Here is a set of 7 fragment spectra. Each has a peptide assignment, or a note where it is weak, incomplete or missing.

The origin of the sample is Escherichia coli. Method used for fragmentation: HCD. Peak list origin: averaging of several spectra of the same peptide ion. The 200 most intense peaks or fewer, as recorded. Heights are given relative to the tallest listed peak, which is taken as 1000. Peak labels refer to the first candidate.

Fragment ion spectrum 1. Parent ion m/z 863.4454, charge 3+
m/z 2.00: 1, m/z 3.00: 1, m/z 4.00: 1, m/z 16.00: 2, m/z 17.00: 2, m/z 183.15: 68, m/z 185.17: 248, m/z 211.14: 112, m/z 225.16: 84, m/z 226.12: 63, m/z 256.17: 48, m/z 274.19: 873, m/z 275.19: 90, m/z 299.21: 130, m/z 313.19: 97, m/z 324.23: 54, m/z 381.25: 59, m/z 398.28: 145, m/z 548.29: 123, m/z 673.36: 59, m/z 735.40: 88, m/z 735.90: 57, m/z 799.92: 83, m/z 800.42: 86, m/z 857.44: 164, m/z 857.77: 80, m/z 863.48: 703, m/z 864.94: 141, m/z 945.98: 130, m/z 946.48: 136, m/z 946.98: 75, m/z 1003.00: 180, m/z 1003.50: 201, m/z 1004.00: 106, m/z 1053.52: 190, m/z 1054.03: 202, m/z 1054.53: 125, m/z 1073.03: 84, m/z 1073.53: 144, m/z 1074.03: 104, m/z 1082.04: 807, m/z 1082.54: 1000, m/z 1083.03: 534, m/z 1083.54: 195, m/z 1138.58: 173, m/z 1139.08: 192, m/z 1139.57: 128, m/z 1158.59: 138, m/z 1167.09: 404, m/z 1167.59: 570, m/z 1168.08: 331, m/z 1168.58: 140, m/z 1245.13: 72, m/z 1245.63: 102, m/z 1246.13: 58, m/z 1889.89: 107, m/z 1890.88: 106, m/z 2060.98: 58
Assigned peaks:
274.19	y2
673.36	y6
735.40	y12^2
799.92	y13^2
945.98	y15^2
1003.00	y16^2
1053.52	y17^2
1082.04	y18^2
1138.58	y19^2
1167.09	y20^2
1245.13	y22^2
256.17	b3
313.19	b4
1073.03	y18-18^2
1073.53	y18-17^2
857.44	prec-18^3
275.19	y2 13C
735.90	y12^2 13C
800.42	y13^2 13C
857.77	prec-18^3 13C
946.48	y15^2 13C
946.98	y15^2 13C2
1003.50	y16^2 13C
1004.00	y16^2 13C2
1054.03	y17^2 13C
1054.53	y17^2 13C2
1074.03	y18-17^2 13C
1082.54	y18^2 13C
1083.03	y18^2 13C2
1083.54	y18^2 13C3
1139.08	y19^2 13C
1139.57	y19^2 13C2
1167.59	y20^2 13C
1168.08	y20^2 13C2
1168.58	y20^2 13C3
1245.63	y22^2 13C
1246.13	y22^2 13C2
What it could be: {"VGVGLGTNYEEWLRQNVQGVDVR": "confident, 99%"}
Protein match: L-cystine-binding protein TcyJ (tcyJ, P0AEM9) | Organism: Escherichia coli

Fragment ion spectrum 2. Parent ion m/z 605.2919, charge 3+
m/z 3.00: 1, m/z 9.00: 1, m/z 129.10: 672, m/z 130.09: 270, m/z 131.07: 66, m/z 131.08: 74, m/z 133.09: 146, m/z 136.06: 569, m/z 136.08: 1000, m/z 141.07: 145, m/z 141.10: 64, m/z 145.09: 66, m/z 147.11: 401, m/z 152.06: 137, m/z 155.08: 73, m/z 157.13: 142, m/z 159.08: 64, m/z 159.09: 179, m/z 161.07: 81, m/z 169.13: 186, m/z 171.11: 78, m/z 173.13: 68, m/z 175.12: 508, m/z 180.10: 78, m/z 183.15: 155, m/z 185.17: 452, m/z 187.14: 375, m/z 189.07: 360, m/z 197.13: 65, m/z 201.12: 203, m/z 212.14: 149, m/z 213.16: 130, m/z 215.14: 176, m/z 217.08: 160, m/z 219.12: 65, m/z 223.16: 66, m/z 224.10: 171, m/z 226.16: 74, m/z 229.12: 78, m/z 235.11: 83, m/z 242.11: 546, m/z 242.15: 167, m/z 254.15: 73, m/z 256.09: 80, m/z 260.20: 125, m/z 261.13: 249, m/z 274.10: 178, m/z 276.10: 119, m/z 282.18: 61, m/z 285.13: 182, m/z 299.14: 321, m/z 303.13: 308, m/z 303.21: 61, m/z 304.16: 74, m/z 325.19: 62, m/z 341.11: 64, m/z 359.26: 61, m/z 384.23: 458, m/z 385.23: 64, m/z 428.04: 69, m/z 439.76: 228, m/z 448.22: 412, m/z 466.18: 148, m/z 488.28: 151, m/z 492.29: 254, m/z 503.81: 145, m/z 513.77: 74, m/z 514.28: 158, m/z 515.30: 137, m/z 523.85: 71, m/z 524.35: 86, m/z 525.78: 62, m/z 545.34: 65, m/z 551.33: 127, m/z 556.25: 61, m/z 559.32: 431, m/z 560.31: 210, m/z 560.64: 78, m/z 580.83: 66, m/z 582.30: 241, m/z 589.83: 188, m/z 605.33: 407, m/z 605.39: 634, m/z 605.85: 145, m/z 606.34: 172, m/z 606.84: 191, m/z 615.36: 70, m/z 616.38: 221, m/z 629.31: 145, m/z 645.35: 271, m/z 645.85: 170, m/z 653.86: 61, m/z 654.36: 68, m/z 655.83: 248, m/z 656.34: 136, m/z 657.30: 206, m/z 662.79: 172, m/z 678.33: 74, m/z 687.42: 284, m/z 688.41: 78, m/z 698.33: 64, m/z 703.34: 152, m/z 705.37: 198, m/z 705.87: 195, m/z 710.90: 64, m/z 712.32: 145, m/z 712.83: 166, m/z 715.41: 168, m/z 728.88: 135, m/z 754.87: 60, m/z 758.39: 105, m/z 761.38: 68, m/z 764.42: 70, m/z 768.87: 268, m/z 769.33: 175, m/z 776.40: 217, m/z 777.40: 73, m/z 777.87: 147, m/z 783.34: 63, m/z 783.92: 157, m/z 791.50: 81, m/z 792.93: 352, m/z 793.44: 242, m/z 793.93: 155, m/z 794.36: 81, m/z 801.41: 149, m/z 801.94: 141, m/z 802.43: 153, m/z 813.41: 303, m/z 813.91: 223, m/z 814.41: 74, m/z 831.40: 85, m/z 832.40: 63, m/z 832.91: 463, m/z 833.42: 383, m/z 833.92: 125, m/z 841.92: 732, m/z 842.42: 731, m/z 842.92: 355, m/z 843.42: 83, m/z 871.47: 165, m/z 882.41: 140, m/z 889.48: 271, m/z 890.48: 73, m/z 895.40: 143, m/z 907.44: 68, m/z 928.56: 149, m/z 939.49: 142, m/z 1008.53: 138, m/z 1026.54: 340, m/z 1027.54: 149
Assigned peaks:
147.11	y1
448.22	y4
895.40	y9
213.16	b2
384.23	b4
678.33	b6
129.10	y1-18
130.09	y1-17
831.40	y9-64
1026.54	b11-64
185.17	a2
907.44	prec^2
385.23	b4 13C
832.40	y9-64 13C
1027.54	b11-64 13C
What it could be: {"VINGFM(ox)IQGGGFEPGM(ox)K": "fairly confident, 90%"}
Protein match: Peptidyl-prolyl cis-trans isomerase B (ppiB, P23869) | Organism: Escherichia coli

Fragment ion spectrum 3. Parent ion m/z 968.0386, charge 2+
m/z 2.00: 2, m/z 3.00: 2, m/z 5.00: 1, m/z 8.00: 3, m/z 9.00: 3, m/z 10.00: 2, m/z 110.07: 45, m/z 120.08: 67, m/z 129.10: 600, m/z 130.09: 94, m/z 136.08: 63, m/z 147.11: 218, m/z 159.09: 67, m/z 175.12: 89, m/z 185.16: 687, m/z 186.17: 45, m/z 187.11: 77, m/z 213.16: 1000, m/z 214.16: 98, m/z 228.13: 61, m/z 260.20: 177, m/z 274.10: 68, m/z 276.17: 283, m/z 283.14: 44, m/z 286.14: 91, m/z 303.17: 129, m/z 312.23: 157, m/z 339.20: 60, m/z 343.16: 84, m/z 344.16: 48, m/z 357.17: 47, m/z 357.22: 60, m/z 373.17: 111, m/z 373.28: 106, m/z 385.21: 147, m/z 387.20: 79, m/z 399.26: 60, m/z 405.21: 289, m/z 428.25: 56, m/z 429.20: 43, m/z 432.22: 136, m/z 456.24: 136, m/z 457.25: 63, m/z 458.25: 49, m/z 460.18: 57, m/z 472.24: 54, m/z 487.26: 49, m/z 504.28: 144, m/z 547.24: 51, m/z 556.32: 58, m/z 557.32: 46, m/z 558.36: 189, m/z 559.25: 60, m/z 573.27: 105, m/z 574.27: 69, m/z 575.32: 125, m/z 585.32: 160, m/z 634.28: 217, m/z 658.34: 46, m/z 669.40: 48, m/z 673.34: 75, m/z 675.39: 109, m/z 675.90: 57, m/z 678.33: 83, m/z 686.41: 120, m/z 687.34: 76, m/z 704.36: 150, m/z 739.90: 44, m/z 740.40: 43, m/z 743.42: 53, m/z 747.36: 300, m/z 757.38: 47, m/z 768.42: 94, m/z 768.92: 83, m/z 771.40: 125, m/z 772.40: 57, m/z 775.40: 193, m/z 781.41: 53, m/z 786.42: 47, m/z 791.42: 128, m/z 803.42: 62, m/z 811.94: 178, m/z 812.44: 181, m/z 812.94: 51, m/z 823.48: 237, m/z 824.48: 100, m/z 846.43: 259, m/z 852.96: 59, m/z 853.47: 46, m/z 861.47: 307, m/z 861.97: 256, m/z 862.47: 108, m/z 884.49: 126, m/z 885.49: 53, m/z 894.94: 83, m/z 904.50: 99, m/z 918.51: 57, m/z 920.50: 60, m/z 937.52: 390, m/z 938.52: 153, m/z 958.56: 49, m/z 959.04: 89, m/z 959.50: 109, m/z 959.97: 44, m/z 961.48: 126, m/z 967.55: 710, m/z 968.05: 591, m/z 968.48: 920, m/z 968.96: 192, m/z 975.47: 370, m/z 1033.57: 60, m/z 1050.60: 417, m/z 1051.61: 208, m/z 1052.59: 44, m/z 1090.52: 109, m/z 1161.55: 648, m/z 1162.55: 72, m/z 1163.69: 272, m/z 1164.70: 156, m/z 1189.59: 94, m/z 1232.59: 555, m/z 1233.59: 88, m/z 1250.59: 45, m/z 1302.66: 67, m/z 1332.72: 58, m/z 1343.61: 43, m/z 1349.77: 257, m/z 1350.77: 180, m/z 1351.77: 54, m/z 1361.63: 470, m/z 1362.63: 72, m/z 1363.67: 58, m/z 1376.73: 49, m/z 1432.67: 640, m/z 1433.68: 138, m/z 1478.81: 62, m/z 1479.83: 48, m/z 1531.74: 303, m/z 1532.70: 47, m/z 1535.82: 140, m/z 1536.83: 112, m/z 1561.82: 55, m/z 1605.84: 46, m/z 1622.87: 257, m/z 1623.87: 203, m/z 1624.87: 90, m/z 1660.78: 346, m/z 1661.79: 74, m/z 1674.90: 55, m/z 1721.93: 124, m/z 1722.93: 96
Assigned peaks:
147.11	y1
260.20	y2
373.28	y3
558.36	y5
686.41	y6
823.48	y7
918.51	y16^2
213.16	b2
312.23	b3
399.26	b4
585.32	b6
771.40	b7
884.49	b8
129.10	y1-18
130.09	y1-17
669.40	y6-17
1605.84	y14-18
803.42	y14-18^2
852.96	y15-18^2
185.16	a2
557.32	a6
743.42	a7
959.04	prec-18^2
968.05	prec^2
274.10	int. SGE
373.17	int. VSGE
460.18	int. SGEW
110.07	imm(H)
159.09	imm(W)
186.17	a2 13C
214.16	b2 13C
772.40	b7 13C
824.48	y7 13C
853.47	y15-18^2 13C
885.49	b8 13C
What it could be: {"VIVSGEWLLN(deam)HQGQLIK": "confident, 99%"}
Protein match: Intermembrane transport lipoprotein PqiC (pqiC, P0AB10) | Organism: Escherichia coli

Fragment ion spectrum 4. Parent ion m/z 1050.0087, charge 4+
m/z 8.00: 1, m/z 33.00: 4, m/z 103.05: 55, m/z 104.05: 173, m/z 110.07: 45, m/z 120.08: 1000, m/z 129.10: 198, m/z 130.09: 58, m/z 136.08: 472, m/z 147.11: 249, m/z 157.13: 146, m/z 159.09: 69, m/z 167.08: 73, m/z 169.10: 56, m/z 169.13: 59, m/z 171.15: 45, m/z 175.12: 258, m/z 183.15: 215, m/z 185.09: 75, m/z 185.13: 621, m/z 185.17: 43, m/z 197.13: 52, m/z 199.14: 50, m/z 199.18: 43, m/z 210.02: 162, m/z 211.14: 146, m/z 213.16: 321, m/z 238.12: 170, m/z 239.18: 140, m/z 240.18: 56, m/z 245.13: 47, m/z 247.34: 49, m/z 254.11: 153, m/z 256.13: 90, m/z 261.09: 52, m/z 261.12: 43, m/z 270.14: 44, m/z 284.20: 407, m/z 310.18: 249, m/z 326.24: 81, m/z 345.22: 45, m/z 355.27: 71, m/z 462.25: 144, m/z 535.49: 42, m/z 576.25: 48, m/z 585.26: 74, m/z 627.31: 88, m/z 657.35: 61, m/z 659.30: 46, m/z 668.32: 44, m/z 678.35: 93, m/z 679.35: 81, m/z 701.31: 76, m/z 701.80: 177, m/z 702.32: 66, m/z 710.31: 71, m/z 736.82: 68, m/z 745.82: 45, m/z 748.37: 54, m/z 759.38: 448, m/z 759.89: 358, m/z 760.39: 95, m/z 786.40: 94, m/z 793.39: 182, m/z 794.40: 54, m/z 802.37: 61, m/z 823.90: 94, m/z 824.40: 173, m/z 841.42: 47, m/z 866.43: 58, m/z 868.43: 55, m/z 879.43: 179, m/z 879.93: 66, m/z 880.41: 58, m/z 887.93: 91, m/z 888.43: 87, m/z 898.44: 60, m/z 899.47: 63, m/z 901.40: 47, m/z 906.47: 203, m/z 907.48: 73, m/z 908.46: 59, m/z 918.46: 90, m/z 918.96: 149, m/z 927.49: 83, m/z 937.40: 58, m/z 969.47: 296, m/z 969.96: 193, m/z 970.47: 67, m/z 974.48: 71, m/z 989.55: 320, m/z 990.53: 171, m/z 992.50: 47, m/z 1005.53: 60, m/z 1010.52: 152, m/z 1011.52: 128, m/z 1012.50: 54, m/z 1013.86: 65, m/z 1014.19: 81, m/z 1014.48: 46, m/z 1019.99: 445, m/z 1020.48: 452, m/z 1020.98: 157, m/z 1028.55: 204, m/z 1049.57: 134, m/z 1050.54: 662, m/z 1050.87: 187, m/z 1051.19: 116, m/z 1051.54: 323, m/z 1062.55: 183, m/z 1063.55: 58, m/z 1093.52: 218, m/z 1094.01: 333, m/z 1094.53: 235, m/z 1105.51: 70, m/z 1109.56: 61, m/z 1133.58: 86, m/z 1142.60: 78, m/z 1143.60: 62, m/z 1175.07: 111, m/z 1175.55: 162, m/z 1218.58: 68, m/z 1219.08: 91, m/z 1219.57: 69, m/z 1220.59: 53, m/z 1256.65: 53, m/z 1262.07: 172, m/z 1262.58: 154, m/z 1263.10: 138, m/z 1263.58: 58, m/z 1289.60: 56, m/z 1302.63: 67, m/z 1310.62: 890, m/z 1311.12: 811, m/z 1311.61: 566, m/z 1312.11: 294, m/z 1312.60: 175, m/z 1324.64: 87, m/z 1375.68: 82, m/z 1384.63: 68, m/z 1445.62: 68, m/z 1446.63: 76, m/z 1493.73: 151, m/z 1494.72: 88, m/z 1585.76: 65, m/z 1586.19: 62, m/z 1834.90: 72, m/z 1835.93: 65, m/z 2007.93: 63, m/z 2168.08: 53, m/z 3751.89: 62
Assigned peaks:
175.12	y1
462.25	y4
1133.58	y10
759.38	y14^2
823.90	y15^2
887.93	y16^2
969.47	y17^2
1019.99	y18^2
1093.52	y19^2
1175.07	y20^2
1218.58	y21^2
1262.07	y22^2
1310.62	y23^2
213.16	b2
326.24	b3
927.49	b8
1028.55	b9
879.43	y16-17^2
2168.08	y19-18
1010.52	b9-18
185.17	a2
167.08	int. PS-18
185.09	int. PS
238.12	int. PSA-18
245.13	int. FP
256.13	int. PSA
104.05	imm(M)
120.08	imm(F)
136.08	imm(Y)
759.89	y14^2 13C
760.39	y14^2 13C2
824.40	y15^2 13C
879.93	y16-17^2 13C
888.43	y16^2 13C
969.96	y17^2 13C
970.47	y17^2 13C2
1011.52	b9-18 13C
1012.50	b9-18 13C2
1020.48	y18^2 13C
1020.98	y18^2 13C2
1094.01	y19^2 13C
1094.53	y19^2 13C2
1219.08	y21^2 13C
1219.57	y21^2 13C2
1262.58	y22^2 13C
1263.10	y22^2 13C2
1311.12	y23^2 13C
1311.61	y23^2 13C2
1312.11	y23^2 13C3
What it could be: {"VLILDQNMTPSAFFPSSYFTYQEPGVMSADRLEGVMR": "fairly confident, 90%"}
Protein match: Maltose operon periplasmic protein (malM, P03841) | Organism: Escherichia coli

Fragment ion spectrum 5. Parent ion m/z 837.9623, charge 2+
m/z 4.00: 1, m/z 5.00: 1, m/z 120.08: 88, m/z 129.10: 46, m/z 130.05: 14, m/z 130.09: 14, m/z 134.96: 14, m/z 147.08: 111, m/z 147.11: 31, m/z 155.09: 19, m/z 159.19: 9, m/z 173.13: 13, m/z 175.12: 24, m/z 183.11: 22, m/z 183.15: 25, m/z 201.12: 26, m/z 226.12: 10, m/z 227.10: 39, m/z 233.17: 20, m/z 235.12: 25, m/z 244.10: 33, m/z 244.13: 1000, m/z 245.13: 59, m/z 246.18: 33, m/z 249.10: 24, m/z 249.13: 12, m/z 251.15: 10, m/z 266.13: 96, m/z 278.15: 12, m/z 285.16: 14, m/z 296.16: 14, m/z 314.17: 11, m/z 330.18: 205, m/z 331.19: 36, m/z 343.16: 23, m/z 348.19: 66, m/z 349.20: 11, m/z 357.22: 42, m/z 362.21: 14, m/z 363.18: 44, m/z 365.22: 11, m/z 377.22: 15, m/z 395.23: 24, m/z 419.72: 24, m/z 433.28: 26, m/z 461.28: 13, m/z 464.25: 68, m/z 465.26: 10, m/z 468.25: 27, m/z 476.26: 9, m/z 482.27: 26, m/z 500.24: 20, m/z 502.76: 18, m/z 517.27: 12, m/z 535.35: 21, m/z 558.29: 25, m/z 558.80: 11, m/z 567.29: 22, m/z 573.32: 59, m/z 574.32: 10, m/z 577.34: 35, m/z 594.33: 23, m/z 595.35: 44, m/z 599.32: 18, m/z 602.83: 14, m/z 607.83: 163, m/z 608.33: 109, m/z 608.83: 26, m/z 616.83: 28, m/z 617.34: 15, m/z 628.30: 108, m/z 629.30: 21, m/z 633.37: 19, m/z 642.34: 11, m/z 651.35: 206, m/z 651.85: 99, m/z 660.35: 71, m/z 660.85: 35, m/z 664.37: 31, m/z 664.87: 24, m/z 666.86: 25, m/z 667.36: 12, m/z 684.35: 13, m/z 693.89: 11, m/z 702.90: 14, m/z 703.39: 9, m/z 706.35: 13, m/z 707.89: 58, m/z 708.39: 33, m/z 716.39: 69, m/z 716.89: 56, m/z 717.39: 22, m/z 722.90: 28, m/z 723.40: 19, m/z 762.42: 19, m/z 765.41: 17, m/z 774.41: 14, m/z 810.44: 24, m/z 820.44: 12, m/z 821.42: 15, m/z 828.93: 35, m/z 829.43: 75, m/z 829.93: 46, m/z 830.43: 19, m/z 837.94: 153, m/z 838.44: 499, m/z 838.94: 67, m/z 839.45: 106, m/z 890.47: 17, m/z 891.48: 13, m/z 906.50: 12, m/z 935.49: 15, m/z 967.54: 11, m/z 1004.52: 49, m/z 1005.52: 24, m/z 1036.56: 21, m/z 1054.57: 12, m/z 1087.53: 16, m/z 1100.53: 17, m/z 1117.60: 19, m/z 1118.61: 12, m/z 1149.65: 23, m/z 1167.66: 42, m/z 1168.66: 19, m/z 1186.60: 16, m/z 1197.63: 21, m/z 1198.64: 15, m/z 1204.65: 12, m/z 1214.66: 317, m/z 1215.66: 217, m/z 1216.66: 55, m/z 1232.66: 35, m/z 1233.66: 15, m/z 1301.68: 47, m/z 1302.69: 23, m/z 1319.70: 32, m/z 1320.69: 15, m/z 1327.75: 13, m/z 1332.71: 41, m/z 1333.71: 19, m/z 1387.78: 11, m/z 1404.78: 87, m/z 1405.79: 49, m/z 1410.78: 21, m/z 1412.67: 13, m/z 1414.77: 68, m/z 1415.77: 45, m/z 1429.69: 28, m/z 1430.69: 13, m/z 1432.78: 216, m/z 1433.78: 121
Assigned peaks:
175.12	y1
633.37	y6
762.42	y7
890.47	y8
1004.52	y9
502.76	y9^2
1117.60	y10
1214.66	y11
607.83	y11^2
1327.75	y12
664.37	y12^2
201.12	b2
348.19	b3
461.28	b4
1197.63	y11-17
599.32	y11-17^2
183.11	b2-18
330.18	b3-18
173.13	a2
433.28	a4
226.12	int. AAT-18
244.13	int. AAT
362.21	int. TFL
120.08	imm(F)
245.13	int. AAT 13C
331.19	b3-18 13C
349.20	b3 13C
608.33	y11^2 13C
608.83	y11^2 13C2
664.87	y12^2 13C
891.48	y8 13C
1005.52	y9 13C
1118.61	y10 13C
1198.64	y11-17 13C
1215.66	y11 13C
1216.66	y11 13C2
What it could be: {"VTFLPINQESAATKR": "confident, 99%"}
Protein match: Periplasmic murein peptide-binding protein MppA (mppA, P77348) | Organism: Escherichia coli

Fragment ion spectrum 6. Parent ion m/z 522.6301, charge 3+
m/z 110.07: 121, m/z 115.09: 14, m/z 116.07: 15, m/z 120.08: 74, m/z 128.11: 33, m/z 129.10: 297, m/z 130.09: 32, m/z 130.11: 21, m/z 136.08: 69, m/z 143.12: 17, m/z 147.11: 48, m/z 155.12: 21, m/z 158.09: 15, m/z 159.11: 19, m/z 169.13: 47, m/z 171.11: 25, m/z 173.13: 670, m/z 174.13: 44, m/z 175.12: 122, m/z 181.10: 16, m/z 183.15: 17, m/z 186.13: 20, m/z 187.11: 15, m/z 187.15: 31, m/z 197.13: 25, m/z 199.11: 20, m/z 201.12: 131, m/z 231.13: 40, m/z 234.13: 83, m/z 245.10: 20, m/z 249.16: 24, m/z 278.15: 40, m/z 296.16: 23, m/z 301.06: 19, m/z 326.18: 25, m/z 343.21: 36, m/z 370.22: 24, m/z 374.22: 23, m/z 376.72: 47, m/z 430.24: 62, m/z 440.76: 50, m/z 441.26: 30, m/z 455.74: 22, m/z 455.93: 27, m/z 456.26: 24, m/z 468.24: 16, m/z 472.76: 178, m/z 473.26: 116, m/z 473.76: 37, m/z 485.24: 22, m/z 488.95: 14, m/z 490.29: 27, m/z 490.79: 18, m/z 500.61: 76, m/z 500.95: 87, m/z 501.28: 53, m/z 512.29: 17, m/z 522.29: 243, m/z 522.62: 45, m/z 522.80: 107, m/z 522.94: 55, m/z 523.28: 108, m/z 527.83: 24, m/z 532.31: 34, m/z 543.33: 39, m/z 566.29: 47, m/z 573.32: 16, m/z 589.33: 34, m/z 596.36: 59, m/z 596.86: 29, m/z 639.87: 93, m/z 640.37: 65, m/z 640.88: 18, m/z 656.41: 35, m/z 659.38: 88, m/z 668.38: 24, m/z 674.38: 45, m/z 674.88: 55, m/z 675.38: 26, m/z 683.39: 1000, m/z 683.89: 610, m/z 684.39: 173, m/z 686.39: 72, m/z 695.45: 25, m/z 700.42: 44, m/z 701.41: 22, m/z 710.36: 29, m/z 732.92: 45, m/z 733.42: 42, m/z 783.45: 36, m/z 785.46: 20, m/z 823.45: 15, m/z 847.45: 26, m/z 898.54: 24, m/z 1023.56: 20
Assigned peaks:
175.12	y1
343.21	y3
430.24	y4
543.33	y5
656.41	y6
785.46	y7
898.54	y8
527.83	y9^2
596.36	y10^2
639.87	y11^2
683.39	y12^2
455.93	y12^3
732.92	y13^2
488.95	y13^3
201.12	b2
455.74	b8^2
1023.56	b9
512.29	b9^2
158.09	y1-17
326.18	y3-17
674.38	y12-18^2
674.88	y12-17^2
173.13	a2
783.45	prec^2
159.11	int. VS-28
187.11	int. VS
468.24	int. SSHR
110.07	imm(H)
174.13	a2 13C
456.26	y12^3 13C
596.86	y10^2 13C
640.37	y11^2 13C
640.88	y11^2 13C2
675.38	y12-17^2 13C
683.89	y12^2 13C
684.39	y12^2 13C2
733.42	y13^2 13C
What it could be: {"TVSSHRLELLSPAR": "confident, 99%"}
Protein match: 23S rRNA 5-hydroxycytidine C2501 synthase (rlhA, P76104) | Organism: Escherichia coli

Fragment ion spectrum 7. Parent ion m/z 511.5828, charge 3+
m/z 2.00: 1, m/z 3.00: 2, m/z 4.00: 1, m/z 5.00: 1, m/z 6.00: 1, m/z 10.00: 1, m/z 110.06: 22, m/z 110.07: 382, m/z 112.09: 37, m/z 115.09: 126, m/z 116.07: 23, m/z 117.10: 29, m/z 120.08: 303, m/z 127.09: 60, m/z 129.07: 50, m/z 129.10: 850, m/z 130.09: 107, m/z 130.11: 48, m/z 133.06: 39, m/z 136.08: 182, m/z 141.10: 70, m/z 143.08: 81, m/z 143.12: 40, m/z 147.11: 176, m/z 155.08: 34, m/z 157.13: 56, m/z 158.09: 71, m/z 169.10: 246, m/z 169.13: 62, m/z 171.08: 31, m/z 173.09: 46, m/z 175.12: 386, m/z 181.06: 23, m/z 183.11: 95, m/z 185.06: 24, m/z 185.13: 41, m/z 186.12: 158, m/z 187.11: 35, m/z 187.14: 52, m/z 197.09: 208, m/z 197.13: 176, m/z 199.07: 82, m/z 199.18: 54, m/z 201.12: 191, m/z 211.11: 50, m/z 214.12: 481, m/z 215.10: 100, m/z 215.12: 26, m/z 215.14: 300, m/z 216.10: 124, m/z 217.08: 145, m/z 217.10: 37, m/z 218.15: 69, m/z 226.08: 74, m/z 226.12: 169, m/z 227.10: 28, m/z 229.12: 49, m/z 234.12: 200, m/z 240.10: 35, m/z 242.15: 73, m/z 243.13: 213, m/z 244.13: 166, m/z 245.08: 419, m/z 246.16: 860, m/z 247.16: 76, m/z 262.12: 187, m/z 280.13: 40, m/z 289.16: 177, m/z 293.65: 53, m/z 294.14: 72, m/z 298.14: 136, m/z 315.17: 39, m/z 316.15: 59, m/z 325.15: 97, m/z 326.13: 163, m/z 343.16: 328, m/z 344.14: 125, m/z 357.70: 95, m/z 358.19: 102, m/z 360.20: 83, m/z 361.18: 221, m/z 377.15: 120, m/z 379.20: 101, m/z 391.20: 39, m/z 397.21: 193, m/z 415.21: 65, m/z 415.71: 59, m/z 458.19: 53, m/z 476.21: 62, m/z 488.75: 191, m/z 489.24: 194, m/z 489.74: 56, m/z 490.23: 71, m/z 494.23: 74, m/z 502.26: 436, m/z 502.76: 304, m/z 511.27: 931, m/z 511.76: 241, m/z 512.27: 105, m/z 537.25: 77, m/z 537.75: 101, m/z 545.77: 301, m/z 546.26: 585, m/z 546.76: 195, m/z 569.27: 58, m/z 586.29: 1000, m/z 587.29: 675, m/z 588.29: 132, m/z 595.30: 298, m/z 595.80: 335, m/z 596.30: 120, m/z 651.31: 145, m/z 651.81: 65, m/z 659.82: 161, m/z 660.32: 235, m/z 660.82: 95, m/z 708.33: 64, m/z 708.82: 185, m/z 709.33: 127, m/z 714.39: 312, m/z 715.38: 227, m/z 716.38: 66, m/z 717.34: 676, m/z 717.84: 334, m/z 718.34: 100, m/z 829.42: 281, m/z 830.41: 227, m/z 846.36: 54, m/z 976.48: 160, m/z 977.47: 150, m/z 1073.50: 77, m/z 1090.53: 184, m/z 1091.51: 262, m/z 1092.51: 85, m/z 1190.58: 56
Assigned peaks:
175.12	y1
246.16	y2
360.20	y3
489.24	y4
586.29	y5
293.65	y5^2
714.39	y6
357.70	y6^2
829.42	y7
415.21	y7^2
976.48	y8
488.75	y8^2
1091.51	y9
546.26	y9^2
1190.58	y10
595.80	y10^2
660.32	y11^2
717.34	y12^2
214.12	b2
343.16	b3
158.09	y1-17
569.27	y5-17
1073.50	y9-18
537.25	y9-18^2
537.75	y9-17^2
651.31	y11-18^2
708.33	y12-18^2
708.82	y12-17^2
197.09	b2-17
325.15	b3-18
326.13	b3-17
186.12	a2
315.17	a3
187.11	int. VN(deam)-28
201.12	int. EV-28
211.11	int. EV-18
215.10	int. VN(deam)
227.10	int. PE
229.12	int. EV
244.13	int. DK
344.14	int. EVN(deam)
391.20	int. FDK
458.19	int. NEVN(deam)
112.09	imm(R-17)
120.08	imm(F)
215.12	b2 13C
247.16	y2 13C
546.76	y9^2 13C
596.30	y10^2 13C
651.81	y11-18^2 13C
660.82	y11^2 13C
709.33	y12-17^2 13C
717.84	y12^2 13C
718.34	y12^2 13C2
830.41	y7 13C
977.47	y8 13C
1092.51	y9 13C
What it could be: {"VNEVN(deam)FDKPENAR": "leaning, 65%", "VNEVNFDKPEN(deam)AR": "doubtful, 35%"}
Protein match: Transcription termination factor Rho (rho, P0AG30) | Organism: Escherichia coli